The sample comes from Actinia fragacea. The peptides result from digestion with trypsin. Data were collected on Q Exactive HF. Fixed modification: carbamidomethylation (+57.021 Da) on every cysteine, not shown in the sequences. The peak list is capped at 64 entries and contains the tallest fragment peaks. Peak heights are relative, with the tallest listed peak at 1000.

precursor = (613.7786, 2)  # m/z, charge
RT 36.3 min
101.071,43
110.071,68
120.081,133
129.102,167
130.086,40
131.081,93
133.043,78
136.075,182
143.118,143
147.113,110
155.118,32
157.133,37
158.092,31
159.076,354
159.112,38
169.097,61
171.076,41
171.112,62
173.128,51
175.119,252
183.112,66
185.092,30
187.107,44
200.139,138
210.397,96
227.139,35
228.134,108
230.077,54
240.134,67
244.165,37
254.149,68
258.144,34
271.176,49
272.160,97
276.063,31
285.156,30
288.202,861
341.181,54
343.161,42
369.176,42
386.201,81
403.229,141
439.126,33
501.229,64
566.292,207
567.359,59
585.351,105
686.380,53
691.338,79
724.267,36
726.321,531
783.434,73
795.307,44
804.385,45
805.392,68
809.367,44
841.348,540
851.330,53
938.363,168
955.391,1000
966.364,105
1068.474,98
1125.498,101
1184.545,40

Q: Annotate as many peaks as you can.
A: {"175.12": "y1+", "288.20": "y2+", "403.23": "y3+", "566.29": "y4+", "726.32": "y5+", "841.35": "y6+", "955.39": "y7+", "1068.47": "y8+", "1125.50": "y9+", "159.08": "b2+", "272.16": "b3+", "386.20": "b4+", "501.23": "b5+", "158.09": "y1-NH3+", "271.18": "y2-NH3+", "938.36": "y7-NH3+", "254.15": "b3-H2O+", "369.18": "b4-NH3+", "131.08": "a2+", "244.17": "a3+", "143.12": "int. GL-CO", "171.11": "int. GL", "200.14": "int. LN-CO", "228.13": "int. LN", "230.08": "int. ND", "276.06": "int. DC", "285.16": "int. GLN", "343.16": "int. LND", "439.13": "int. DCY", "133.04": "immonium C(cam)", "136.08": "immonium Y"}

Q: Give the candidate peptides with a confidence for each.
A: TGLNDCYDLR 0.99

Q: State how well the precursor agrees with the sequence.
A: Theoretical m/z 613.7771; mass error +2.4 ppm.

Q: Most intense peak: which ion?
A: m/z 955.391, ion y7+, the last 7 residues (NDCYDLR), charge 1+.

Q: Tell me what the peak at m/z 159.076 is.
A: Assignment for m/z 159.076: b2+, i.e. the first 2 residues (TG), charge 1+.